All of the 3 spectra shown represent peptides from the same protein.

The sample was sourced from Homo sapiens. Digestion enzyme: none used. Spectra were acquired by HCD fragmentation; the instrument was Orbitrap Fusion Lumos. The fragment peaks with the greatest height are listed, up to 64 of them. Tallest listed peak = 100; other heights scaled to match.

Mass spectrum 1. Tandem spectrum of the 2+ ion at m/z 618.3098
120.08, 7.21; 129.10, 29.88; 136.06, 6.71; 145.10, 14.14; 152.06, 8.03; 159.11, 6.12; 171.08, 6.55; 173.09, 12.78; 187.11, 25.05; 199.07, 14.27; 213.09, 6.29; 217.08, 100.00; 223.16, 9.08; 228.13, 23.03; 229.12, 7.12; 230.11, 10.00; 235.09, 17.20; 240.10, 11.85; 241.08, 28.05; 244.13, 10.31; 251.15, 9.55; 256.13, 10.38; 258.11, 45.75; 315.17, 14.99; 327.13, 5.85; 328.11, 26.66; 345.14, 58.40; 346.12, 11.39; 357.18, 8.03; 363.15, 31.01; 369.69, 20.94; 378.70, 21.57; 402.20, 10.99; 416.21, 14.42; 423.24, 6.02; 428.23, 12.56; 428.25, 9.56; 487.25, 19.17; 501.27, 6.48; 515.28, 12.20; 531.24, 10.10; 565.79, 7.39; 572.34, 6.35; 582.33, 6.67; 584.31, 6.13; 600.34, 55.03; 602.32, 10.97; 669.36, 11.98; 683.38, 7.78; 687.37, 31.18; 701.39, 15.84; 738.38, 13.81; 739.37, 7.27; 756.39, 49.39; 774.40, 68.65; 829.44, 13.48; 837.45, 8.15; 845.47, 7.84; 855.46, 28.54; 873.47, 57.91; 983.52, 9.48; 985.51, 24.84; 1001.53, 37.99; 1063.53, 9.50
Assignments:
- y2-H2O, 217.08
- b8, 774.40
- y3-H2O, 345.14
- b9, 873.47
- b6, 600.34
- b8-H2O, 756.39
- int(QE), 258.11
- b10, 1001.53
- b7, 687.37
- y3, 363.15
- b9-H2O, 855.46
- int(SV), 187.11
- int(VQ), 228.13
- b8-H2O++, 378.70
- b5, 487.25
- y2, 235.09
- int(AKD), 315.17
- b4, 416.21
- a2, 145.10
- b2, 173.09
- b9-H2O++, 428.23
- b7-H2O, 669.36
- int(QE-H2O), 240.10
- y3-NH3, 346.12
- int(SSVQ), 402.20
- int(KD), 244.13
- y5-H2O, 531.24
- int(QE-CO), 230.11
- int(KDAL), 428.25
- y10, 1063.53
- b10-H2O, 983.52
- int(VQE), 357.18
- a9, 845.47
- b11++, 565.79
- b6-H2O, 582.33
- b10++, 501.27
- a6, 572.34
- int(SV-CO), 159.11
Possible sequences:
- TAKDALSSVQES	very high

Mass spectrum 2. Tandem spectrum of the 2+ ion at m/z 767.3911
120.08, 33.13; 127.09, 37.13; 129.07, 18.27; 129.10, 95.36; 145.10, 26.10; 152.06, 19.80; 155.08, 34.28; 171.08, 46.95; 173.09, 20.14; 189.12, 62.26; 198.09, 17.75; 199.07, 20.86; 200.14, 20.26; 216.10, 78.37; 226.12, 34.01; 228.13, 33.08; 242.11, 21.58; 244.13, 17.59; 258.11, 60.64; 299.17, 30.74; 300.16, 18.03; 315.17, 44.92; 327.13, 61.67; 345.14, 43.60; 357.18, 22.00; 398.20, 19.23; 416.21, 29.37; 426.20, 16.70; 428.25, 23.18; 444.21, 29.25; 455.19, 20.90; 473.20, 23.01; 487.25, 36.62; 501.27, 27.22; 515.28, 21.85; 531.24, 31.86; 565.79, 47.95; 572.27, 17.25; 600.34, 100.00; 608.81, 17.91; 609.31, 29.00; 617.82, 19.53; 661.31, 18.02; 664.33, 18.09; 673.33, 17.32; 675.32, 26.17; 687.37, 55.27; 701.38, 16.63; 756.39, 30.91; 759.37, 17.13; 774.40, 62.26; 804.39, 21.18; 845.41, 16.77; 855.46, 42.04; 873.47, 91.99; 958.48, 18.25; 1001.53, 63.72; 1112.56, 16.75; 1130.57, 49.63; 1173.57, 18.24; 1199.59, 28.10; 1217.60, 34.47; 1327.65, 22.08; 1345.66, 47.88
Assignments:
- b6, 600.34
- b9, 873.47
- int(SQ), 216.10
- b10, 1001.53
- y2, 189.12
- b8, 774.40
- int(QES-H2O), 327.13
- int(QE), 258.11
- b7, 687.37
- b11, 1130.57
- b11++, 565.79
- b13, 1345.66
- int(AKD), 315.17
- int(QES), 345.14
- b9-H2O, 855.46
- b5, 487.25
- b12, 1217.60
- b2-H2O, 155.08
- int(VQ), 228.13
- b8-H2O, 756.39
- y3-H2O, 299.17
- b4, 416.21
- int(SVQE), 444.21
- b12++, 609.31
- b12-H2O, 1199.59
- b10++, 501.27
- a2, 145.10
- int(QESQ), 473.20
- b13-H2O, 1327.65
- int(VQE), 357.18
- int(AK), 200.14
- b2, 173.09
- b4-H2O, 398.20
- b13-H2O++, 664.33
- y3-NH3, 300.16
- y6, 661.31
- int(SQ-H2O), 198.09
- int(KD), 244.13
- b13++, 673.33
- b11-H2O, 1112.56
Possible sequences:
- TAKDALSSVQESQVA	very high

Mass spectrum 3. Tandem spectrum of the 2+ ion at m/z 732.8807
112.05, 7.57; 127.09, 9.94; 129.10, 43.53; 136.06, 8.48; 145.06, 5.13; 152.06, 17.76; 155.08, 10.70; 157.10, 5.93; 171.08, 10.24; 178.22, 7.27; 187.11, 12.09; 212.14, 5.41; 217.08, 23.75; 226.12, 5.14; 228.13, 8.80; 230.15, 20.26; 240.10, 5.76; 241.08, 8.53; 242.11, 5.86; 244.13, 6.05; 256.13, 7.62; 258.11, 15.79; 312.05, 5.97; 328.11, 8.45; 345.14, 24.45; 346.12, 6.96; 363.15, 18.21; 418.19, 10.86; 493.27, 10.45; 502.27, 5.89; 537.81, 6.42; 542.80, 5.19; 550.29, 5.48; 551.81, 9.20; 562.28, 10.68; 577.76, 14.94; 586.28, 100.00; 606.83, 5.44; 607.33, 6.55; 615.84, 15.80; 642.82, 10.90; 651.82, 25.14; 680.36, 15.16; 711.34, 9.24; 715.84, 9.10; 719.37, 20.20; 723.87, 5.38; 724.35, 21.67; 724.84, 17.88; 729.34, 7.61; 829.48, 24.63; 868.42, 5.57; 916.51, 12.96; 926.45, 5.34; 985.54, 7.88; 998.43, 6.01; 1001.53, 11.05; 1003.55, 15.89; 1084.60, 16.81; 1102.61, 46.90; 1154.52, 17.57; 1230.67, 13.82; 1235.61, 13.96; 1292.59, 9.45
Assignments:
- b11, 1102.61
- b8, 829.48
- y3-H2O, 345.14
- y2-H2O, 217.08
- b2, 230.15
- y3, 363.15
- b11-H2O, 1084.60
- b10, 1003.55
- b12++, 615.84
- b13++, 680.36
- y12, 1235.61
- b12, 1230.67
- b9, 916.51
- b10-H2O++, 493.27
- b11++, 551.81
- y3-NH3, 346.12
- b12-H2O++ 13C, 607.33
- b10++, 502.27
- b12-H2O++, 606.83
- b2-H2O, 212.14
- precursor-H2O++, 723.87
- b11-H2O++, 542.80
Possible sequences:
- TKTAKDALSSVQES	very high

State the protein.
Apolipoprotein C-III (APOC3, P02656).

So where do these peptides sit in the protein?
TKTAKDALSSVQES (40-53), TAKDALSSVQES (42-53), TAKDALSSVQESQVA (42-56).

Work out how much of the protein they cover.
Sequence coverage is 17% (17 of 99 residues).